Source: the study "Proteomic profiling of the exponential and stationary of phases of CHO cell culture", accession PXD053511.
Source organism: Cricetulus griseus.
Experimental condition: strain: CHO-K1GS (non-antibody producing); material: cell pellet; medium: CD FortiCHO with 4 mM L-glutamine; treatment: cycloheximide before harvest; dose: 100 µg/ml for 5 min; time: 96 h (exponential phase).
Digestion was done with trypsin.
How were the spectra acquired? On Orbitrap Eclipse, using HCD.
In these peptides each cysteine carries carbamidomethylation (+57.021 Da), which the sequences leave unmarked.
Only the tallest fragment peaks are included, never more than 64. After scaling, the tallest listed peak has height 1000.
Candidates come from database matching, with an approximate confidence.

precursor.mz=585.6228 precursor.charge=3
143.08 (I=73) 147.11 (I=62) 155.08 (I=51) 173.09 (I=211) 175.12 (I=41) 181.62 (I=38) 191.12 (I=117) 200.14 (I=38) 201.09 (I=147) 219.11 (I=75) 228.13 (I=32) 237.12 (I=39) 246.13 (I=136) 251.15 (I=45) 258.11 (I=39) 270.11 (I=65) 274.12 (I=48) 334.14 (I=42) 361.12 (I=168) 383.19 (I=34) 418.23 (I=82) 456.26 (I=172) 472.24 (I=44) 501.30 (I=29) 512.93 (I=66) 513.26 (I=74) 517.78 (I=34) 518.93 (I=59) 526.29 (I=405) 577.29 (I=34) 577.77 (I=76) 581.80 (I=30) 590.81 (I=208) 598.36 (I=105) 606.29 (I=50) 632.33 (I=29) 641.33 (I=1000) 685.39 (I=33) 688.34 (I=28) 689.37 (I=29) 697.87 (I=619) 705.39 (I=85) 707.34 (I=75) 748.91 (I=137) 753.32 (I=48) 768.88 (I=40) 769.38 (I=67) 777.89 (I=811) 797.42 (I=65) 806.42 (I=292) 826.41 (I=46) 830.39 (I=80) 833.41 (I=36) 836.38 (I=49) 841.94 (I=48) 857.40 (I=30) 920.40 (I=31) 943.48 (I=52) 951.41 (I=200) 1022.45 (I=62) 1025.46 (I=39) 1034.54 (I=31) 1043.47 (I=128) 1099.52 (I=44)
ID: AECLTEPVNREPPSR - secure
Elemental formula: C72H119N23O26S
Precursor error: +2.8 ppm
Matched intensity: 60%
Bonds covered: 7 of 14
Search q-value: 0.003
Measured neutral mass: 1753.847 Da
Peptide ends: one end was not made by the enzyme
Order not shown by the fragments: A1-E2, P7-E11, P12-S14
Annotation: 641.33 = y11^2; 777.89 = y13^2; 697.87 = y12^2; 526.29 = y9^2; 173.09 = a2; 590.81 = y10^2; 456.26 = y4; 361.12 = b3; 201.09 = b2; 246.13 = internal-CL-CO; 769.38 = y13-NH3^2; 518.93 = y13^3; 274.12 = internal-CL; 175.12 = y1; 768.88 = y13-H2O^2; 833.41 = y14-H2O^2; 517.78 = y9-NH3^2; 1034.54 = y9-NH3; 581.80 = y10-H2O^2; 632.33 = y11-H2O^2; 689.37 = y12-NH3^2